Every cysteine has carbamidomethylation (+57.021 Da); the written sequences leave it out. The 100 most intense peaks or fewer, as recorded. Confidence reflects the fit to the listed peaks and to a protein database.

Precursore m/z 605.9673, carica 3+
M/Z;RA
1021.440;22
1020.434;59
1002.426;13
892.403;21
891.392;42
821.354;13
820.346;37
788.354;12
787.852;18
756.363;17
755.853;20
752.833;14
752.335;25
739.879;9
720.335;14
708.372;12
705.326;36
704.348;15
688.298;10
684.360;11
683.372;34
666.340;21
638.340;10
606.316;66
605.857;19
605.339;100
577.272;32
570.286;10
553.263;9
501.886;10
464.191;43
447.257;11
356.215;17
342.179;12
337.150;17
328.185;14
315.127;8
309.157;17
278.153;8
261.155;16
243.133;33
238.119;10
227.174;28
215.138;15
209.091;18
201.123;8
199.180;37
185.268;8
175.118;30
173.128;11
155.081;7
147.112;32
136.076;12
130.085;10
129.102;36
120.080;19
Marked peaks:
- 175.118: y1
- 464.191: y3
- 577.272: y4
- 705.326: y5
- 820.346: y6
- 891.392: y7
- 1020.434: y8
- 227.174: b2
- 356.215: b3
- 683.372: b6
- 688.298: y5-NH3
- 1002.426: y8-H2O
- 666.340: b6-NH3
- 199.180: a2
- 215.138: int(LE-CO)
- 243.133: int(LE)
- 315.127: int(ADQ)
- 821.354: y6 iso1
- 892.403: y7 iso1
- 1021.440: y8 iso1
What it could be:
1. LLEVNNIEADQICER [0.99]
Modifications: only the fixed ones
Elemental formula: C75H126N22O28S
Calculated monoisotopic mass: 1814.8833 Da
Explained intensity: 46%
Observed mass: 1814.880 Da
Residues whose order the peaks leave open: V4-N6, C13-E14

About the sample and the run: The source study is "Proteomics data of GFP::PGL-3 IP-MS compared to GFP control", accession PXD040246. The sample was obtained from Caenorhabditis elegans. Sample conditions: material: embryos; treatment: heat stress (26 °C); extract: GFP-Trap immunoprecipitation. Protein digestion was performed with trypsin. Instrument and fragmentation method: Orbitrap Exploris 480, HCD.